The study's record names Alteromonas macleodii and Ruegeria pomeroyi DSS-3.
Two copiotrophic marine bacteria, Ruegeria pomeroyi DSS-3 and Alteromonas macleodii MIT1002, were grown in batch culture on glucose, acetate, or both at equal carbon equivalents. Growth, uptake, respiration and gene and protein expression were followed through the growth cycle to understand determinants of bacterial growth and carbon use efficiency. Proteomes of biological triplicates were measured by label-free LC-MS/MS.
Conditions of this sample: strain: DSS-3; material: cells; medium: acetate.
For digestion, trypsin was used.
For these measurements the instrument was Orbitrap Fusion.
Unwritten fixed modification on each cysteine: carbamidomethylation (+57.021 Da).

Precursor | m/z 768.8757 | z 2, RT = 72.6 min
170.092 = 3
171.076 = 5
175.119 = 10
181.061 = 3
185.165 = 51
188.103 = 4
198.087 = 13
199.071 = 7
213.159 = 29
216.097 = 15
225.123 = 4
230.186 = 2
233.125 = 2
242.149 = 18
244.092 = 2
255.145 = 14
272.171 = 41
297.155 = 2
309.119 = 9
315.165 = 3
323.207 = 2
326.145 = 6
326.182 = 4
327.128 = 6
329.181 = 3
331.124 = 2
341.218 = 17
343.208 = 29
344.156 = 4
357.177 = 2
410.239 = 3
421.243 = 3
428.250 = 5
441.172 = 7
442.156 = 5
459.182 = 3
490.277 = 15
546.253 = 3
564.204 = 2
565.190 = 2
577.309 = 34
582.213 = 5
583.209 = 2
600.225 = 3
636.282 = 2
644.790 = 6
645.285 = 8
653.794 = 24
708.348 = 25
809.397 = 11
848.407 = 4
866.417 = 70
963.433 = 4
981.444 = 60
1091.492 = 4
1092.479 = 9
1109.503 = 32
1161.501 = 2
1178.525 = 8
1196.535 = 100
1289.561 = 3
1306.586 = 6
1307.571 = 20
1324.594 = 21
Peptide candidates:
- VLQSQDGTMSFAPR - 0.99
Mods: none | Elemental formula: C65H105N19O22S | Cleavages seen: 12 of 13 | From protein: Tol-Pal system protein TolB (tolB, Q5LNU4) | Residues the ladder does not order: V1-L2
Labelled peaks:
170.092 = 3 "?"
171.076 = 5 "?"
175.119 = 10 "y1"
181.061 = 3 "?"
185.165 = 51 "a2"
188.103 = 4 "int(QS-CO)"
198.087 = 13 "int(QS-H2O)"
199.071 = 7 "?"
213.159 = 29 "b2"
216.097 = 15 "int(QS)"
225.123 = 4 "?"
230.186 = 2 "?"
233.125 = 2 "?"
242.149 = 18 "int(LQ)"
244.092 = 2 "int(QD)"
255.145 = 14 "y2-NH3"
272.171 = 41 "y2"
297.155 = 2 "?"
309.119 = 9 "?"
315.165 = 3 "?"
323.207 = 2 "b3-H2O"
326.145 = 6 "int(QSQ-H2O)"
326.182 = 4 "y3-NH3"
327.128 = 6 "?"
329.181 = 3 "int(LQS)"
331.124 = 2 "int(SQD)"
341.218 = 17 "b3"
343.208 = 29 "y3"
344.156 = 4 "int(QSQ)"
357.177 = 2 "?"
410.239 = 3 "b4-H2O"
421.243 = 3 "?"
428.250 = 5 "b4"
441.172 = 7 "?"
442.156 = 5 "?"
459.182 = 3 "int(QSQD)"
490.277 = 15 "y4"
546.253 = 3 "y10-H2O++"
564.204 = 2 "?"
565.190 = 2 "?"
577.309 = 34 "y5"
582.213 = 5 "?"
583.209 = 2 "?"
600.225 = 3 "?"
636.282 = 2 "?"
644.790 = 6 "?"
645.285 = 8 "?"
653.794 = 24 "y12-H2O++"
708.348 = 25 "y6"
809.397 = 11 "y7"
848.407 = 4 "y8-H2O"
866.417 = 70 "y8"
963.433 = 4 "y9-H2O"
981.444 = 60 "y9"
1091.492 = 4 "y10-H2O"
1092.479 = 9 "y10-NH3"
1109.503 = 32 "y10"
1161.501 = 2 "?"
1178.525 = 8 "y11-H2O"
1196.535 = 100 "y11"
1289.561 = 3 "?"
1306.586 = 6 "y12-H2O"
1307.571 = 20 "y12-NH3"
1324.594 = 21 "y12"